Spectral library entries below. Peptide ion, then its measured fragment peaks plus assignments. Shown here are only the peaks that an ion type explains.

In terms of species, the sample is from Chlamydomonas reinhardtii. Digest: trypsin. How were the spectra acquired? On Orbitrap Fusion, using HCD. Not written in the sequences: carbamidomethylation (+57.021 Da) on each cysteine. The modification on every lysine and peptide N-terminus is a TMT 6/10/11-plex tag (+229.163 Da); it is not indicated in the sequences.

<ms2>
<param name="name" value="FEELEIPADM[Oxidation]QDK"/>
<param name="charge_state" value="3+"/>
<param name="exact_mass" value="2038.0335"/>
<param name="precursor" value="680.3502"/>
<m_z>102.055 120.080 141.102 169.097 230.170 284.124 376.276 383.701 431.163 491.303 493.262 506.287 516.255 525.261 559.221 602.334 607.325 619.362 635.324 702.394 720.415 748.408 766.401 817.429 849.454 877.452 881.429 888.463 952.461 972.521 985.517 990.536 1031.510 1049.512 1158.627 1273.649</m_z>
<int>3 2 3 3 8 10 19 2 3 17 11 3 4 35 2 6 2 17 16 7 2 20 5 8 10 100 8 6 5 2 15 40 2 15 2 2</int>
<assignment>"E immonium" "F immonium" "internal PA-CO" "internal PA" "cleaved tag" "internal PAD" "y1" "y4++" "internal PADM[Oxidation]" "y2" "y7-CH4SO++" "b2" "y7-H2O++" "y7++" "internal PADM[Oxidation]Q" "y3-NH3" "a3" "y3" "b3" "y4-CH4SO" "a4" "b4" "y4" "y5-CH4SO" "a5" "b5" "y5" "y6-CH4SO" "y6" "b6-H2O" "y7-CH4SO" "b6" "y7-H2O" "y7" "b8" "b9"</assignment>
</ms2>
Reliability: 99%

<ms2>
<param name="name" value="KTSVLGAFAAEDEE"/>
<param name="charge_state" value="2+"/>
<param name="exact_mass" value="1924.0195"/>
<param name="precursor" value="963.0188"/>
<m_z>120.081 143.082 148.061 201.087 217.082 219.113 227.066 230.170 245.077 259.093 277.102 290.150 316.114 374.121 387.151 392.133 445.157 558.364 587.430 592.208 631.898 663.253 667.417 688.471 702.936 747.519 767.458 775.508 824.972 846.582 874.580 889.493 954.014 954.517 987.664 1044.683 1087.729 1115.722 1234.790 1262.792 1333.827 1404.871</m_z>
<int>7 3 4 3 5 4 3 9 15 12 4 3 6 6 4 4 4 79 9 3 87 3 100 5 46 3 25 9 56 12 23 15 8 12 23 19 8 33 6 20 13 5</int>
<assignment>"F immonium" "internal AA" "y1" "internal AE" "internal ED-CO" "internal AF" "internal ED-H2O" "cleaved tag" "internal ED" "y2-H2O" "y2" "internal AFA" "internal AED" "y3-H2O" "internal AAED" "y3" "internal AEDE" "b7++" "b1" "y5" "b8++" "y6" "b9++" "b2" "b10++" "a3" "b11++" "b3" "b12++" "a4" "b4" "b13++" "p-H2O++" "p-H2O++ isotope" "b5" "b6" "a7" "b7" "a8" "b8" "b9" "b10"</assignment>
</ms2>
Reliability: 99%